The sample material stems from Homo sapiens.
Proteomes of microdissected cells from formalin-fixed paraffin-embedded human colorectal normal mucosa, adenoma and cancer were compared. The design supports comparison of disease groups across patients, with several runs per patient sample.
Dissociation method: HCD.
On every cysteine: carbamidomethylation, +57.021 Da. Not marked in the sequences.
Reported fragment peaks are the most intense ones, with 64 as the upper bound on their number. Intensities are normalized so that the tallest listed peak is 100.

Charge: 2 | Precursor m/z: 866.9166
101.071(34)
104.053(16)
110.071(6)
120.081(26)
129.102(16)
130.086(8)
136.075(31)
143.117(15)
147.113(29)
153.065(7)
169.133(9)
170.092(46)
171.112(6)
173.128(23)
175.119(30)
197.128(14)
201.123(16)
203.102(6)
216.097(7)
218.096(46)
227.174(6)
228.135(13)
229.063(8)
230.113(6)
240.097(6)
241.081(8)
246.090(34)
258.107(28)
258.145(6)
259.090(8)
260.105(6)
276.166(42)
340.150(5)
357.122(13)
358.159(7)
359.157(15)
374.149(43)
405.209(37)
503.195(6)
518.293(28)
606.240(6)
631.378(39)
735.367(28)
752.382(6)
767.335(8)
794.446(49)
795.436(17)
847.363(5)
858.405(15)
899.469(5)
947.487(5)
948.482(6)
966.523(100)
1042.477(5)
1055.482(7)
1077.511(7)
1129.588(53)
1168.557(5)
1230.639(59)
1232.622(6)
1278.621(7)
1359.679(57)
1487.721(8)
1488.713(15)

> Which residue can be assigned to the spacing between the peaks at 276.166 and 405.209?
A residue mass of 129.043, that of glutamate (E), matches the observed gap of 129.043.

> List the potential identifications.
- NMQETYTAYLIETR (confident, 99%)

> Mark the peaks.
966.52 (y8); 1230.64 (y10); 1359.68 (y11); 1129.59 (y9); 794.45 (y6); 218.10 (a2); 374.15 (b3); 276.17 (y2); 631.38 (y5); 405.21 (y3); 101.07 (imm. Q); 246.09 (b2); 136.08 (imm. Y); 175.12 (y1); 735.37 (y12-H2O²⁺); 258.11 (int QE); 518.29 (y4); 104.05 (imm. M); 858.41 (p-NH3²⁺); 359.16 (int QET); 357.12 (b3-NH3); 229.06 (b2-NH3); 260.11 (int MQ); 240.10 (int QE-H2O); 230.11 (int QE-CO); 227.17 (int LI); 503.20 (b4)

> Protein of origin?
Sorting nexin-4 (SNX4, O95219), residues 75 to 88.

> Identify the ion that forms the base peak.
m/z 966.523 = y8; the last 8 residues (TAYLIETR), charge 1+.